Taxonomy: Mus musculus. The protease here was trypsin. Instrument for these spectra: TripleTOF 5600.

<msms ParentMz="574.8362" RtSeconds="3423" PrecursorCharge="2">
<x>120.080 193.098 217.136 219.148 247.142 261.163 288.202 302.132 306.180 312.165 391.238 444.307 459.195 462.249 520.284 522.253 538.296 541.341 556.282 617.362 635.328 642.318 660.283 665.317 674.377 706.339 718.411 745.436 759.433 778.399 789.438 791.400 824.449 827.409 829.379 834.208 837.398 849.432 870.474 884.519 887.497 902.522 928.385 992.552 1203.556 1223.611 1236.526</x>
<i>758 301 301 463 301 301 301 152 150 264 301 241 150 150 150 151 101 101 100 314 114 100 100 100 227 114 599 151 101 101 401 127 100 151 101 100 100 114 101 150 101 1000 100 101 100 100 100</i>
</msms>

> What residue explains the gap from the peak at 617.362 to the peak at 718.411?
Delta = 101.049; match: threonine (T) (residue mass 101.048).

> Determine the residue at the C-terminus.
Arginine, symbol R.

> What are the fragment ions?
{"288.202": "y2", "617.362": "y5", "718.411": "y6", "789.438": "y7", "902.522": "y8", "247.142": "b2", "884.519": "y8-18", "219.148": "a2", "120.080": "immonium F"}

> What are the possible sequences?
FVLATISEIR
Estimated probability: 0.99

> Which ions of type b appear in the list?
b2.

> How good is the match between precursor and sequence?
Computed m/z 574.8373, giving -2.0 ppm error.

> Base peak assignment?
The peak at m/z 902.522 comes from y8, that is, the last 8 residues (LATISEIR), charge 1+.